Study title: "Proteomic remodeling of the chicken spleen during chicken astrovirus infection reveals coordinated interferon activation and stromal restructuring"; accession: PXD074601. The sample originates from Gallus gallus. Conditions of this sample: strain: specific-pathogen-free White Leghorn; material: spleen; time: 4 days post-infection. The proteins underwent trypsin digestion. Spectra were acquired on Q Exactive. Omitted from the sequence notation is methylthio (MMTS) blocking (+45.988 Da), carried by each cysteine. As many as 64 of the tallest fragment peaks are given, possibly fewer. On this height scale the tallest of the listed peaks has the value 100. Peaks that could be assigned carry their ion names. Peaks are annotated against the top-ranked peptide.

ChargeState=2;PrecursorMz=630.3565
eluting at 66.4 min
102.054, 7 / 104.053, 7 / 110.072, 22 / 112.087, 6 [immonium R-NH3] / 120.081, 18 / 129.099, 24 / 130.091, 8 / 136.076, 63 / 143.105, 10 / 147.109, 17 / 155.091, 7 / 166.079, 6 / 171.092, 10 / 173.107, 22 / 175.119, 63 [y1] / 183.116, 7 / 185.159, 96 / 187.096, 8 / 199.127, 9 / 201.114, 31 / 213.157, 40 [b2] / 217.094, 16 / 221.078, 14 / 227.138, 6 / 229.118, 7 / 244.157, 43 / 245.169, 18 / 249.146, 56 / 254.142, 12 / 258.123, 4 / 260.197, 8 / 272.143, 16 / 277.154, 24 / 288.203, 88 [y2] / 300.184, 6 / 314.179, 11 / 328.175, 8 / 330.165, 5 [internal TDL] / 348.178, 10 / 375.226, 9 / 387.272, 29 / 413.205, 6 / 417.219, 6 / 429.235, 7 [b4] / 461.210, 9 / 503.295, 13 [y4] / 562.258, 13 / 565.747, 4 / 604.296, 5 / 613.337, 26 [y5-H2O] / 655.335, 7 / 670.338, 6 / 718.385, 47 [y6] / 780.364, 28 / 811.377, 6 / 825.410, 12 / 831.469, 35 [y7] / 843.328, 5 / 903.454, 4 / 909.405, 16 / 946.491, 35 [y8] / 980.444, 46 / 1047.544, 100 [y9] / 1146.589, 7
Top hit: LVTDLSQQSLR - 90%
Molecular formula: C53H94N16O19
Matched intensity: 35%
Bonds covered: 7 of 10
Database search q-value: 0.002
From protein: Protein phosphatase 1 regulatory subunit 7 (PPP1R7, A0A8V0ZUQ4)
Precursor neutral mass: 1258.698 Da
Residues whose order the peaks leave open: L1-V2, S6-Q7, Q8-S9